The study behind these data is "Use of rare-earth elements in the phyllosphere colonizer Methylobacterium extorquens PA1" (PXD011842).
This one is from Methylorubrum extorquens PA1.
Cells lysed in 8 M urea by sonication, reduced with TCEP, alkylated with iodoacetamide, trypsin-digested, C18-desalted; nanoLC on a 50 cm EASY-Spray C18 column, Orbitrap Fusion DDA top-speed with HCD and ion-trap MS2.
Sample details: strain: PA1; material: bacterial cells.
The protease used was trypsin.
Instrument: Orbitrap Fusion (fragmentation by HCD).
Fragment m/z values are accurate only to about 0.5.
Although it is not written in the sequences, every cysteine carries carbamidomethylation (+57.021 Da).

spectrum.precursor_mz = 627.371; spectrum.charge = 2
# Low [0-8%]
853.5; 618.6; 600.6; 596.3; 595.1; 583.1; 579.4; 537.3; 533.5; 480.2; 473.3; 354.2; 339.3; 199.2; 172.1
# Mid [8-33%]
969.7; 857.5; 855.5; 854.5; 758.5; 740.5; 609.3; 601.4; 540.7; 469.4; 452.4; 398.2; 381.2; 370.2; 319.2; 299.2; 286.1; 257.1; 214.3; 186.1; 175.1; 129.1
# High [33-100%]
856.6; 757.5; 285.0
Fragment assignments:
mz,ion
129.1,a2+
175.1,y1+
257.1,a3+
285.0,b3+
381.2,b4-NH3+
398.2,b4+
469.4,a5+
473.3,y4+
480.2,b5-NH3+
537.3,b6-NH3+
601.4,y5+
618.6,precursor-H2O++
740.5,y7-NH3+
757.5,y7+
758.5,y7+ 13C
856.6,y8+
857.5,y8+ 13C
969.7,y9+
Ranked matches:
* VGQIVGVQANLR (99%)
Calculated monoisotopic mass: 1252.7252 Da | Explained intensity: 67% | Cleavages seen: 6 of 11